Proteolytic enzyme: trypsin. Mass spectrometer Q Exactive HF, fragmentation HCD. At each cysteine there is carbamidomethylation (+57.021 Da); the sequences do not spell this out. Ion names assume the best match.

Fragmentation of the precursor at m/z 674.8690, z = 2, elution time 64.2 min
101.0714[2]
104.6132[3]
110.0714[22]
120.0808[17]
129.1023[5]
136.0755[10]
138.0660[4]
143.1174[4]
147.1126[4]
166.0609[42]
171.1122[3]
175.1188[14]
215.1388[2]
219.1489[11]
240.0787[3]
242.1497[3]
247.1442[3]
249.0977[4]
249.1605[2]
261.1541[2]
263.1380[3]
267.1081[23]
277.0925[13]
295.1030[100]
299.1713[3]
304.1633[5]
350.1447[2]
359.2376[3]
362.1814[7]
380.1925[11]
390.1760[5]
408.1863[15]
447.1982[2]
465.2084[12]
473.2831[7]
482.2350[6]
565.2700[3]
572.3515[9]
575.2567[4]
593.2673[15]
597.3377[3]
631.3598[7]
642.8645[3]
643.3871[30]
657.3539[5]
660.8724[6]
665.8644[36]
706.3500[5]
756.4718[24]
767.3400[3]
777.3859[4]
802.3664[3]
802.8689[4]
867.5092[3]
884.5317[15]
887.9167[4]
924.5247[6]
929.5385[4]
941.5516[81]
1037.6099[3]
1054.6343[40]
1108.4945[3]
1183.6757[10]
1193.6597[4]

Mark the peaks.
y(1) +R = 175.1188, y(3) +AL = 359.2376, y(4) +N = 473.2831, y(5) +V = 572.3515, y(6) +A = 643.3871, y(7) +I = 756.4718, y(8) +Q = 884.5317, y(9) +G = 941.5516, y(10) +I = 1054.6343, y(11) +E = 1183.6757, b(1) +[Formyl]-H = 166.0609, b(2) +E = 295.1030, b(3) +I = 408.1863, b(4) +G = 465.2084, b(5) +Q = 593.2673, b(6) +I = 706.3500, b(7) +A = 777.3859, y(8)-NH3 = 867.5092, y(9)-NH3 = 924.5247, y(10)-NH3 = 1037.6099, b(2)-H2O = 277.0925, b(3)-H2O = 390.1760, b(4)-H2O = 447.1982, b(5)-H2O = 575.2567, a(1) = 138.0660, a(2) = 267.1081, a(3) = 380.1925, a(5) = 565.2700, parent-H2O++ = 665.8644, int. IG-CO = 143.1174, int. IG = 171.1122, int. QI = 242.1497, int. IGQ = 299.1713, immonium Q = 101.0714, immonium H = 110.0714

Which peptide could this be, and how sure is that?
{"[Formyl]-HEIGQIAVNALR": "fairly high"}